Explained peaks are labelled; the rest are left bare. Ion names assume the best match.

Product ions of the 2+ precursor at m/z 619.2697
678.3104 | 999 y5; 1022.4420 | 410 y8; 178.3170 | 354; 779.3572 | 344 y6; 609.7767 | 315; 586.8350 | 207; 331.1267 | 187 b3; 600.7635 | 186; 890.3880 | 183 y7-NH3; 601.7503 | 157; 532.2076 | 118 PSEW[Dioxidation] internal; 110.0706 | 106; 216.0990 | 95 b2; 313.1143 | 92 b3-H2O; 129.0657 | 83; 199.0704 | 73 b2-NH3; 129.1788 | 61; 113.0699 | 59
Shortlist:
  TNDQTPSEW[Dioxidation]K 35%
Precursor neutral mass: 1236.525 Da

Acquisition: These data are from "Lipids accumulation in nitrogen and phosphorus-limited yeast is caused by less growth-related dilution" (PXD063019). Organisms in this study: Yarrowia lipolytica and Rhodotorula toruloides. Recorded for this sample: strain: IFO0880; material: cells; method: label-free data-dependent acquisition, Orbitrap Fusion Lumos. Digestion: trypsin. For these spectra the fragmentation method was HCD.